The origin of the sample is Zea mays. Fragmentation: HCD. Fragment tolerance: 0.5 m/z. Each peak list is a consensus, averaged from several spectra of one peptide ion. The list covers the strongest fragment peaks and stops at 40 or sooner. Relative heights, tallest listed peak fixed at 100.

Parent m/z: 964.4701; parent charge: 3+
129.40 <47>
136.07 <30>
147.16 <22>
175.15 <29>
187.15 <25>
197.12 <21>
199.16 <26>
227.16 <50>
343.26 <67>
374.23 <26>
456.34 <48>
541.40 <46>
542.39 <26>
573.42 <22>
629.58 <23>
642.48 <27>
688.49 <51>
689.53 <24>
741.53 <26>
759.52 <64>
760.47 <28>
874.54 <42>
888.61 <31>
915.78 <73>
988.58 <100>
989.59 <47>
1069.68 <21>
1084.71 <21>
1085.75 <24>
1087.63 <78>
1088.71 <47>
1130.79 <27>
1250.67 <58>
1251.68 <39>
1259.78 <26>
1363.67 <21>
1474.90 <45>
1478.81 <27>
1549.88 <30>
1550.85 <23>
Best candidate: [Acetyl]-NDPEFAQKLASVADLYVNDAFGTAHR - possible, 55% or NDPEFAQK[Acetyl]LASVADLYVNDAFGTAHR - possible, 45%
The fragments leave the site open.
Explained peaks (first sequence): 136.07 imm(Y), 175.15 y1, 541.40 y5, 688.49 y6, 689.53 y6 isotope, 741.53 y7-H2O, 759.52 y7, 760.47 y7 isotope, 874.54 y8, 988.58 y9, 989.59 y9 isotope, 1069.68 y10-H2O, 1085.75 b9, 1087.63 y10, 1250.67 y11, 1251.68 y11 isotope, 1363.67 y12, 1478.81 y13, 1549.88 y14, 1550.85 y14 isotope